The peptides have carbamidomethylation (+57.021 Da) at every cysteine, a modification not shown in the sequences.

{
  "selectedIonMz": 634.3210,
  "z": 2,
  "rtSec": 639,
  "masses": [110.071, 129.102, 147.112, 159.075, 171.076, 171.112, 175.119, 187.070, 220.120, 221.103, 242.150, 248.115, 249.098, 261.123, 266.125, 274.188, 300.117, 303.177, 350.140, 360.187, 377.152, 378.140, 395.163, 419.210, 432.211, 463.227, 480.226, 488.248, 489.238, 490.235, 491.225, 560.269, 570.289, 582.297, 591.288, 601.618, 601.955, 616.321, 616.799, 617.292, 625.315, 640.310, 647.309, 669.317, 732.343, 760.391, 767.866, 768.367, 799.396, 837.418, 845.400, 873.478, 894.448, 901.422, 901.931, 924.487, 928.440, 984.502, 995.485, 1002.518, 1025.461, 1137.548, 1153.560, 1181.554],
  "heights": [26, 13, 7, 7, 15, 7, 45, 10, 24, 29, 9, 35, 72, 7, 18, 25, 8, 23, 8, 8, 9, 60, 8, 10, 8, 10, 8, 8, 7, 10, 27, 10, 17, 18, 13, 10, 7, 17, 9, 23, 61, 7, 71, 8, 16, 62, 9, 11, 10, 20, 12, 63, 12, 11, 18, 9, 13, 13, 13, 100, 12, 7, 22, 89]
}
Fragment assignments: 1002.518 is y8; 249.098 is b2-NH3; 647.309 is y5; 873.478 is y7; 760.391 is y6; 625.315 is p-H2O++; 378.140 is b3-NH3; 175.119 is y1; 248.115 is b2-H2O; 491.225 is b4-NH3; 110.071 is H immonium; 303.177 is y2; 266.125 is b2; 570.289 is y9++; 984.502 is y8-H2O; 560.269 is y4; 490.235 is b4-H2O; 377.152 is b3-H2O; 395.163 is b3
Leading candidate: QHELLSQEQR (firm, 99%)
Molecular formula: C52H86N18O19
Calculated monoisotopic mass: 1266.6317 Da
Share of listed intensity explained: 54%
Bonds covered: 8 of 9
Observed mass: 1266.627 Da

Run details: The material is from Bos taurus. The study follows how the rumen epithelium of dairy calves changes in protein make-up from birth to after weaning. Male Holstein calves were sampled at day 0, 30, 60 and 90 of age, five per age. Their rumen epithelium was profiled by label-free shotgun proteomics. The sample: strain: Holstein; material: rumen epithelium. The digestion used trypsin. Fragmentation: HCD; instrument: Q Exactive HF.